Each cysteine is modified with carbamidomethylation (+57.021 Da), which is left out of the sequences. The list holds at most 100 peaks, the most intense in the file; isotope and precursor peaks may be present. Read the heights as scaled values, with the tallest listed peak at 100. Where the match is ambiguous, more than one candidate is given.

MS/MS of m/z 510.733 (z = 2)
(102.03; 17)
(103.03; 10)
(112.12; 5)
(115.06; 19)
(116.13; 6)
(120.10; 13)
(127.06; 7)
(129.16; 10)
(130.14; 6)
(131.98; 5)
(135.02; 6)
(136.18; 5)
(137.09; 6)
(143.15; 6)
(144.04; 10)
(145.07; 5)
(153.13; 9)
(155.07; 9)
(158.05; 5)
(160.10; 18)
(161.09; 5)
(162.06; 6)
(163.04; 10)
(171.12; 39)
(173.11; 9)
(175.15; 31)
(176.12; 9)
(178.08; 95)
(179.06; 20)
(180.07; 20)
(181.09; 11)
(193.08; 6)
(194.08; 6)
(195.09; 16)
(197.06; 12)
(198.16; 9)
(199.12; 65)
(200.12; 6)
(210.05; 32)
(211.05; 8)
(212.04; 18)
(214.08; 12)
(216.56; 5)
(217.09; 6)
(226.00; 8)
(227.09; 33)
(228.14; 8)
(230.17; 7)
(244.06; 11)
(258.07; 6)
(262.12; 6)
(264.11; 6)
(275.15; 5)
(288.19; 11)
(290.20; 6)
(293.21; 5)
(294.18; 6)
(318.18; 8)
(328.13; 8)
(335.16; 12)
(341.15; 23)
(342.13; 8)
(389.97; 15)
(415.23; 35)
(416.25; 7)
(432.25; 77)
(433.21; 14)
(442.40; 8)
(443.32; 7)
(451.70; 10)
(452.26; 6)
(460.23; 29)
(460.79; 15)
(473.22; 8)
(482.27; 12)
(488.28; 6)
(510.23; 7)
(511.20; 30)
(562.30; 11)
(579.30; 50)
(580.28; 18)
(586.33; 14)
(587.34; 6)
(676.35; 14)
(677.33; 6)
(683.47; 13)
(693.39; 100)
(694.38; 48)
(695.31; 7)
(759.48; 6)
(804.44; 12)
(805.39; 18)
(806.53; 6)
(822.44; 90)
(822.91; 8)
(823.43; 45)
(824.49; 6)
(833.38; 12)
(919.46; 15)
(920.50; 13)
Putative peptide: TPENFPCR
Estimated probability: 99%
Other contenders: n/a
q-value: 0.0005
Precursor neutral mass: 1019.451 Da
Order not shown by the fragments: none
Assigned peaks: 120.10: F immonium, 158.05: y1-NH3, 171.12: a2, 175.15: y1, 199.12: b2, 290.20: y4 2+, 318.18: y2-NH3, 328.13: b3, 335.16: y2, 415.23: y3-NH3, 416.25: y3-NH3 isotope, 432.25: y3, 433.21: y3 isotope, 460.23: y7 2+, 562.30: y4-NH3, 579.30: y4, 580.28: y4 isotope, 676.35: y5-NH3, 677.33: y5-NH3 isotope, 693.39: y5, 694.38: y5 isotope, 805.39: y6-NH3, 806.53: y6-NH3 isotope, 822.44: y6, 919.46: y7

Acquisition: Proteolysis was carried out with trypsin. Precursors were fragmented using HCD. The fragment scans are low resolution (about ±0.5 m/z).